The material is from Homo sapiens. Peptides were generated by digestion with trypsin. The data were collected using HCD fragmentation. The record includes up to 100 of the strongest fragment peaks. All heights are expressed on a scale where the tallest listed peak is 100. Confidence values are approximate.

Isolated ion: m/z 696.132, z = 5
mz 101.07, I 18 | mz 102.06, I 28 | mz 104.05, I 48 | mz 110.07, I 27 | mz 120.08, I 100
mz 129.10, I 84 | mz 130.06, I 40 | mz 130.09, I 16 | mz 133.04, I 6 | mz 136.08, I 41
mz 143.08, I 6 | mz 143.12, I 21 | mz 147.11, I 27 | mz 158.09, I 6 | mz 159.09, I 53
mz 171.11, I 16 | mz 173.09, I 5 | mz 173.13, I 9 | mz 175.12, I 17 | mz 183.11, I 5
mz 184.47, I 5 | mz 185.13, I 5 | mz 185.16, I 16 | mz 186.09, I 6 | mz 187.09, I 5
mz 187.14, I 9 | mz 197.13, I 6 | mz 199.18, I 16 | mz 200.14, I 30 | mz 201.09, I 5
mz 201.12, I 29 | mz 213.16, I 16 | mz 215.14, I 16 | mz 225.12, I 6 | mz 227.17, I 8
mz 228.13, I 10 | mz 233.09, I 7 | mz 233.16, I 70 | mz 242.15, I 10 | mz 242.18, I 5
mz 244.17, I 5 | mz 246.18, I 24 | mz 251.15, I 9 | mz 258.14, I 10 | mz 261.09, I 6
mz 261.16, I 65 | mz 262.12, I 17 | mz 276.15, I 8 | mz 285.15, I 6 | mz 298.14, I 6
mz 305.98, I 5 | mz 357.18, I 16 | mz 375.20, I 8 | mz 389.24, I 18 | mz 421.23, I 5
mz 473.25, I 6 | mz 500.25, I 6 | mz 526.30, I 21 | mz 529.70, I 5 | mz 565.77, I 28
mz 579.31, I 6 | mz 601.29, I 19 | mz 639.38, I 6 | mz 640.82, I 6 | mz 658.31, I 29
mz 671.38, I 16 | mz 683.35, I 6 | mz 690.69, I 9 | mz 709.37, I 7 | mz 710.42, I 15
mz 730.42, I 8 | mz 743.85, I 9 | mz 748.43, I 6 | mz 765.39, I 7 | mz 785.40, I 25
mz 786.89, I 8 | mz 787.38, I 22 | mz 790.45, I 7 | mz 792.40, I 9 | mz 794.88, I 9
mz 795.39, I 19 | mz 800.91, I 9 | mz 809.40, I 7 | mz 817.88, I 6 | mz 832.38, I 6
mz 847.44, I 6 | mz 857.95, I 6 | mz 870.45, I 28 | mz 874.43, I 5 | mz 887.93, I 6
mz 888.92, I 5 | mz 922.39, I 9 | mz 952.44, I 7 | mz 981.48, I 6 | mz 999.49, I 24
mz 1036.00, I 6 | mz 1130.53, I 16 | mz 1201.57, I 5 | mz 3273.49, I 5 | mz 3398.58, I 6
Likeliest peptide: IFLQDIKKPDC(+57.02)DDWESGLNAMEC(+57.02)ALHLEK as its M+1 isotope, probability 75% / IFLQDIKKPDC(+57.02)DDWESGLN(+0.98)AMEC(+57.02)ALHLEK, probability 15%
The 1 Da shift has two readings: isotope or deamidation.
Protein: Ferritin heavy chain (FTH1, P02794)
Organism: Homo sapiens
Peaks accounted for under the best match: {"120.08": "imm. F", "129.10": "y1-H2O", "233.16": "a2", "261.16": "b2", "159.09": "imm. W", "104.05": "imm. M", "200.14": "internal-LN-CO", "658.31": "y11²⁺", "565.77": "y9²⁺", "870.45": "y7", "102.06": "imm. E", "147.11": "y1", "110.07": "imm. H", "999.49": "y8", "143.12": "internal-GL-CO", "526.30": "y4", "795.39": "b13²⁺ isotope", "601.29": "y10²⁺", "389.24": "y3", "101.07": "imm. Q", "357.18": "internal-LQD", "130.09": "y1-NH3", "1130.53": "y9", "171.11": "internal-GL", "710.42": "y6", "258.14": "y2-H2O", "228.13": "internal-LN", "242.15": "internal-LQ", "794.88": "b13²⁺", "251.15": "internal-LH", "276.15": "y2", "786.89": "y14²⁺", "730.42": "b6", "233.09": "internal-ME-CO", "952.44": "b15²⁺", "158.09": "internal-NA-CO", "285.15": "internal-GLN", "261.09": "internal-ME", "186.09": "internal-NA", "639.38": "y5", "981.48": "y8-H2O", "133.04": "imm. C(cam)", "500.25": "y8²⁺", "887.93": "b14²⁺", "242.18": "internal-IK", "1201.57": "y10", "185.13": "internal-AL"}